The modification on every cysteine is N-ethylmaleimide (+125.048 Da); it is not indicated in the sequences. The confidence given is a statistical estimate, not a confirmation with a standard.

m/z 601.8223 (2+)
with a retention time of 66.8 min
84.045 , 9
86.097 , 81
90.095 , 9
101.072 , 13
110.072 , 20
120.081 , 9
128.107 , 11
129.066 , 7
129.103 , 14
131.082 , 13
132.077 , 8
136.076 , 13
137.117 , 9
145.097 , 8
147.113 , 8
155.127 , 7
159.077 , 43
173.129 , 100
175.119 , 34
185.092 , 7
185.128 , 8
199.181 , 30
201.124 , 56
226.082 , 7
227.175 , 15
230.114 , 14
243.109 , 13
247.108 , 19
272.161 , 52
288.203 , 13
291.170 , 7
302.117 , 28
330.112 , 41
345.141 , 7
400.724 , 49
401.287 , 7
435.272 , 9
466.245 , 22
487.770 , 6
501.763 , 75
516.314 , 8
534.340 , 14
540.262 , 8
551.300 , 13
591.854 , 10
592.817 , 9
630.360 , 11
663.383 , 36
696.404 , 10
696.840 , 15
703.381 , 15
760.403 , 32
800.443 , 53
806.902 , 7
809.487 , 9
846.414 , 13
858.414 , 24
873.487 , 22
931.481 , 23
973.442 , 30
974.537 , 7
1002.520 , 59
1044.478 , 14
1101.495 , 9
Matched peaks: 175.119 is y1 +R, 288.203 is y2 +L, 435.272 is y3 +F, 534.340 is y4 +V, 663.383 is y5 +E, 800.443 is y6 +H, 400.724 is y6^2, 931.481 is y7 +M, 466.245 is y7^2, 1002.520 is y8 +A, 501.763 is y8^2, 551.300 is y9^2 +V, 201.124 is b2 +TV, 272.161 is b3 +A, 540.262 is b5 +MH, 173.129 is a2, 592.817 is precursor-H2O^2, 84.045 is immonium E-H2O, 86.097 is immonium L/I, 110.072 is immonium H, 120.081 is immonium F
First choice: TVAMHEVFLR
Conf.: secure, 99%
Not ruled out: none in contention
Modified residues: none; Error: +1.9 ppm; Explained intensity: 55%; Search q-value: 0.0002; Protein: Sorting nexin 6, isoform B (Snx6, M9NDI3); Protein's organism: Drosophila melanogaster; Neutral mass: 1201.630 Da; Stretches of unproven order: none

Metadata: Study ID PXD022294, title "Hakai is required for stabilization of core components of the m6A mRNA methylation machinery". Sample origin: Drosophila melanogaster. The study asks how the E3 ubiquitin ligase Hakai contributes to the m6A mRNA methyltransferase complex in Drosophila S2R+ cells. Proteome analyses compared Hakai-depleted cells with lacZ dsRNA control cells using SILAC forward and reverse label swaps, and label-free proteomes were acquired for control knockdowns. Sample conditions: strain: S2R+; material: cells; silac mix: Hakai knockdown (heavy) vs lacZ control knockdown (light), forward. Proteins were cut into peptides with trypsin. Run on Q Exactive Plus, fragmented with HCD.